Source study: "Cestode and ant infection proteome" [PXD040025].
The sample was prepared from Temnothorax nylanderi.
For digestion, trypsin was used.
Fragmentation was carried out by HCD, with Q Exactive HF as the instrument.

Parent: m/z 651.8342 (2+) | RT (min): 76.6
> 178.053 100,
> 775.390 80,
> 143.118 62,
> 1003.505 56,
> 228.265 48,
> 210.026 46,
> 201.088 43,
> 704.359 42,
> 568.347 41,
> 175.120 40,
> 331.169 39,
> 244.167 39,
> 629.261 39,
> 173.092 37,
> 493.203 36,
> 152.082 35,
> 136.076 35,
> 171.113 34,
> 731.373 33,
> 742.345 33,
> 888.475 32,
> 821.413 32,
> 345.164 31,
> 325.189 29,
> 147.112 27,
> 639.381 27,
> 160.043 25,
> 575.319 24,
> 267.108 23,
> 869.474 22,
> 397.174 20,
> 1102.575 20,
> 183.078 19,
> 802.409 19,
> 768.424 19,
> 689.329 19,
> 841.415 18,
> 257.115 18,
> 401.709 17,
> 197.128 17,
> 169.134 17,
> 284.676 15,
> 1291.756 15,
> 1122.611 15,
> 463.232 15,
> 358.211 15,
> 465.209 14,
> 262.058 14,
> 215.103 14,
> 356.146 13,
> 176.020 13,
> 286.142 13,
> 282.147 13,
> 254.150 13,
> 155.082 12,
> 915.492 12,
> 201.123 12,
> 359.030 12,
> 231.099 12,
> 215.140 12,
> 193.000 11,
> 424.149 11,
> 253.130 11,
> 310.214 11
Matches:
- EAVDLAETLADR | 99%
Modified residues: none
Molecular formula: C54H91N15O22
Error: +5.8 ppm
Cleavages seen: 7 of 11
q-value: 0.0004
Neutral mass: 1301.654 Da
Order not shown by the fragments: E1-A2, T8-D11
Marked peaks:
> 178.053 100 (unknown),
> 775.390 80 (y7),
> 143.118 62 (unknown),
> 1003.505 56 (y9),
> 228.265 48 (unknown),
> 210.026 46 (unknown),
> 201.088 43 (b2),
> 704.359 42 (y6),
> 568.347 41 (unknown),
> 175.120 40 (y1),
> 331.169 39 (unknown),
> 244.167 39 (unknown),
> 629.261 39 (unknown),
> 173.092 37 (a2),
> 493.203 36 (unknown),
> 152.082 35 (unknown),
> 136.076 35 (unknown),
> 171.113 34 (unknown),
> 731.373 33 (unknown),
> 742.345 33 (unknown),
> 888.475 32 (y8),
> 821.413 32 (unknown),
> 345.164 31 (unknown),
> 325.189 29 (unknown),
> 147.112 27 (unknown),
> 639.381 27 (unknown),
> 160.043 25 (unknown),
> 575.319 24 (y5),
> 267.108 23 (unknown),
> 869.474 22 (unknown),
> 397.174 20 (b4-18),
> 1102.575 20 (y10),
> 183.078 19 (b2-18),
> 802.409 19 (unknown),
> 768.424 19 (unknown),
> 689.329 19 (unknown),
> 841.415 18 (unknown),
> 257.115 18 (unknown),
> 401.709 17 (unknown),
> 197.128 17 (unknown),
> 169.134 17 (unknown),
> 284.676 15 (unknown),
> 1291.756 15 (unknown),
> 1122.611 15 (unknown),
> 463.232 15 (unknown),
> 358.211 15 (unknown),
> 465.209 14 (unknown),
> 262.058 14 (unknown),
> 215.103 14 (unknown),
> 356.146 13 (unknown),
> 176.020 13 (unknown),
> 286.142 13 (internal AVD),
> 282.147 13 (b3-18),
> 254.150 13 (unknown),
> 155.082 12 (unknown),
> 915.492 12 (unknown),
> 201.123 12 (unknown),
> 359.030 12 (unknown),
> 231.099 12 (unknown),
> 215.140 12 (unknown),
> 193.000 11 (unknown),
> 424.149 11 (unknown),
> 253.130 11 (unknown),
> 310.214 11 (unknown)
Likely co-fragmented peptide: VAPEEHPVLLTEAPLNPK [z=3] - y1 (147.11) | b2 (171.11) | y2 (244.17) | y3 (358.21) | y5 (568.35) | y6 (639.38) | y7 (768.42) | y8 (869.47) | y12 (1291.76)